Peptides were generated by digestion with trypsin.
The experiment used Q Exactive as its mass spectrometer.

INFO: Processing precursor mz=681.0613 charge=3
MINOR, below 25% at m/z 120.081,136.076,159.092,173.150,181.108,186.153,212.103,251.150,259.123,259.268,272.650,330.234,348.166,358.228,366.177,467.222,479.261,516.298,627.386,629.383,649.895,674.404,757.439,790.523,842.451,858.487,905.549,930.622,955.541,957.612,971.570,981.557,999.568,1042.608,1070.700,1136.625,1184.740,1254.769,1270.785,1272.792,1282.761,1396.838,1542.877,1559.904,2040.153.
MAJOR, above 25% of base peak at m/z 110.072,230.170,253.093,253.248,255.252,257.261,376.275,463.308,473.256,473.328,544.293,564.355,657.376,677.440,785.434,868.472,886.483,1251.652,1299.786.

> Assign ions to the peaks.
- 376.275: y1 +K[TMT6plex]
- 463.308: y2 +S
- 564.355: y3 +T
- 677.440: y4 +I
- 790.523: y5 +L
- 905.549: y6 +D
- 1042.608: y7 +H
- 358.228: b1 +[TMT6plex]-Q
- 473.256: b2 +D
- 544.293: b3 +A
- 657.376: b4 +L
- 785.434: b5 +Q
- 886.483: b6 +T
- 999.568: b7 +L
- 1136.625: b8 +H
- 1251.652: b9 +D
- 868.472: b6-H2O
- 981.557: b7-H2O
- 330.234: a1
- 516.298: a3
- 629.383: a4
- 757.439: a5
- 858.487: a6
- 971.570: a7
- 251.150: internal LH
- 253.093: internal HD
- 366.177: internal LHD
- 467.222: internal TLHD
- 479.261: internal LHDL
- 110.072: imm. H
- 230.170: tag ion

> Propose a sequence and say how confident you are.
* [TMT6plex]-QDALQTLHDLITSK[TMT6plex]	0.99

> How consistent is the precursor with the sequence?
Calculated m/z 681.0613 implies an error of 0.0 ppm.

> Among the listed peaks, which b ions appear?
b1, b2, b3, b4, b5, b6, b7, b8 and b9.